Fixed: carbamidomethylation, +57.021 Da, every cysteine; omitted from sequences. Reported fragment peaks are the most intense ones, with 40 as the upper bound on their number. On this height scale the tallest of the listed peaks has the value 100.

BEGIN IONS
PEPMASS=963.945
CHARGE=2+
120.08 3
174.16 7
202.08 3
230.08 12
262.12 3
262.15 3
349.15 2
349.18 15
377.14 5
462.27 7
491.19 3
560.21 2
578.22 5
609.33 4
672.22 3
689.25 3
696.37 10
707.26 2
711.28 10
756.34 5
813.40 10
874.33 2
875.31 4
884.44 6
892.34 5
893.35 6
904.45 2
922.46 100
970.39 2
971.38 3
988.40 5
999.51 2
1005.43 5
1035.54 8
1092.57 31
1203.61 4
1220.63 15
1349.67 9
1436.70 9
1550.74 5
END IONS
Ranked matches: {"DNFNSEQGLPESFISSR": "99%"}
Mods: none
Monoisotopic mass: 1925.8755 Da
Matched intensity: 86%
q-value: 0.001
Measured neutral mass: 1925.875 Da
Fragment ions: imm(F) 120.08 | a2 202.08 | b2 230.08 | NF internal 262.12 | y2 262.15 | a3 349.15 | y3 349.18 | b3 377.14 | y4 462.27 | b4 491.19 | b5-18 560.21 | b5 578.22 | y5 609.33 | b6-18 689.25 | y6 696.37 | b6 707.26 | b8-18 874.33 | b8-17 875.31 | b8 892.34 | b8 13C 893.35 | y8-18 904.45 | y8 922.46 | b9-17 988.40 | b9 1005.43 | y9 1035.54 | y10 1092.57 | y11-17 1203.61 | y11 1220.63 | y12 1349.67 | y13 1436.70 | y14 1550.74

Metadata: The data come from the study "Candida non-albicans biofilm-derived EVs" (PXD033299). The sample comes from Lodderomyces parapsilosis CDC317. The study characterises extracellular vesicles released by biofilms of three non-albicans Candida species, including their size and protein cargo and their effects on macrophage-like cells and antifungal resistance. This dataset holds the proteome of EVs from a 48 h Candida parapsilosis biofilm grown in RPMI 1640. Sample details: strain: CDC 317 (ATCC MYA-4646); material: biofilm-derived extracellular vesicles; medium: RPMI 1640; time: 48 h biofilm; setting: biofilm in roller bottles, 37 °C. The protease here was trypsin. Acquired on Q Exactive.